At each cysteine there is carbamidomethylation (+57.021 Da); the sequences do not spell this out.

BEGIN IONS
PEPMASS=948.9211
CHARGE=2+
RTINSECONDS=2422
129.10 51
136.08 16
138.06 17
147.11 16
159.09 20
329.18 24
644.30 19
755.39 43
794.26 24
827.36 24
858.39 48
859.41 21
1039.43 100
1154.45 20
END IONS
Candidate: KAEWEVDPDYCEEVK - 0.90
Calculated monoisotopic mass: 1895.8247 Da
Precursor mass error: +1.5 ppm
Cleavages seen: 6 of 14
Protein: Extracellular serine/threonine protein kinase FAM20C (FAM20C, Q8IXL6)
Location: 416-430
Species: Homo sapiens
Residues whose order the peaks leave open: K1-E3, W4-E5, P8-D9, Y10-V14
Explained peaks:
ion	m/z
y1	147.11
y6	827.36
y8	1039.43
y9	1154.45
b3	329.18
b5	644.30
b7	858.39
y1-18	129.10
internal PDYCEE	794.26
imm. Y	136.08
imm. W	159.09

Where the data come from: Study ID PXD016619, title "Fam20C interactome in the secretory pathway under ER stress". Organism: Homo sapiens. Conditions of this sample: strain: HepG2; material: cells; genotype: FLAG-tagged Fam20C overexpression; extract: anti-FLAG immunoprecipitation, in-gel digest. The digesting enzyme was trypsin. How were the spectra acquired? On Q Exactive, using HCD.